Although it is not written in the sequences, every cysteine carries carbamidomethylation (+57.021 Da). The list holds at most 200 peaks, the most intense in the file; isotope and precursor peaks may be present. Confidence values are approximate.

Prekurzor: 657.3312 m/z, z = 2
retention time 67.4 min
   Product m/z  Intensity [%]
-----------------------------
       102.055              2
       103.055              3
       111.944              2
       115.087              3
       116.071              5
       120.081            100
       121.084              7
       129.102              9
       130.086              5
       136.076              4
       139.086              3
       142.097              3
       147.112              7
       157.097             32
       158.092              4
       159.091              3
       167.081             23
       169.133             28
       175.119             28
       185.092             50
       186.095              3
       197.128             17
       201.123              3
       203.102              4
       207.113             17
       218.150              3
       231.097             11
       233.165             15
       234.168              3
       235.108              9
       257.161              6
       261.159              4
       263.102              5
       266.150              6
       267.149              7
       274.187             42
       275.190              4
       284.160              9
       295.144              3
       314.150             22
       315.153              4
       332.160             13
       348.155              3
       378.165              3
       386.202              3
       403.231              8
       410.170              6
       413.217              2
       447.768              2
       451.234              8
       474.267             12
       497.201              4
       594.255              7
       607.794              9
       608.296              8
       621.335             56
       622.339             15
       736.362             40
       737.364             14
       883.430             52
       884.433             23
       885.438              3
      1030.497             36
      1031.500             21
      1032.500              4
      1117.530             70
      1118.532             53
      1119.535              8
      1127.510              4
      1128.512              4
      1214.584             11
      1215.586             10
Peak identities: 175.12 -> y1 +R, 274.19 -> y2 +V, 403.23 -> y3 +E, 474.27 -> y4 +A, 621.34 -> y5 +F, 736.36 -> y6 +D, 883.43 -> y7 +F, 1030.50 -> y8 +F, 1117.53 -> y9 +S, 1214.58 -> y10 +P, 607.79 -> y10 2+, 197.13 -> b2 +VP, 284.16 -> b3 +S, 158.09 -> y1-NH3, 257.16 -> y2-NH3, 386.20 -> y3-NH3, 266.15 -> b3-H2O, 413.22 -> b4-H2O, 169.13 -> a2, 157.10 -> internal PS-CO, 167.08 -> internal PS-H2O, 185.09 -> internal PS, 207.11 -> internal SF-CO, 235.11 -> internal SF, 263.10 -> internal FD, 267.15 -> internal FF-CO, 295.14 -> internal FF, 314.15 -> internal PSF-H2O, 332.16 -> internal PSF, 348.16 -> internal FAE, 410.17 -> internal FFD, 497.20 -> internal SFFD, 594.26 -> internal PSFFD, 102.06 -> immonium E, 120.08 -> immonium F, 121.08 -> immonium F 13C, 186.10 -> internal PS 13C, 275.19 -> y2 13C, 315.15 -> internal PSF-H2O 13C, 608.30 -> y10 2+ 13C, 622.34 -> y5 13C, 737.36 -> y6 13C, 884.43 -> y7 13C, 885.44 -> y7 13C2, 1031.50 -> y8 13C, 1032.50 -> y8 13C2, 1118.53 -> y9 13C, 1119.54 -> y9 13C2, 1215.59 -> y10 13C
Proposed sequence: VPSFFDFAEVR 99%
PTMs: none
Precursor mass error: +2.0 ppm
Cleavages seen: 10 of 10
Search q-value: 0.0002
Protein match: Probable cell division inhibitor MinD (Synpcc7942_0220, Q31RR7)
Location: 189-199
Species: Synechococcus elongatus
Observed mass: 1312.648 Da

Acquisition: Sample organism: Synechococcus elongatus PCC 7942 = FACHB-805. The sample: strain: PCC 7942; material: isolated thylakoid membranes; genotype: wild type; medium: BG11; treatment: growth light (40 µmol photons m-2 s-1); time: 14 days. The digesting enzyme was trypsin. Measurements were performed with Q Exactive as the instrument.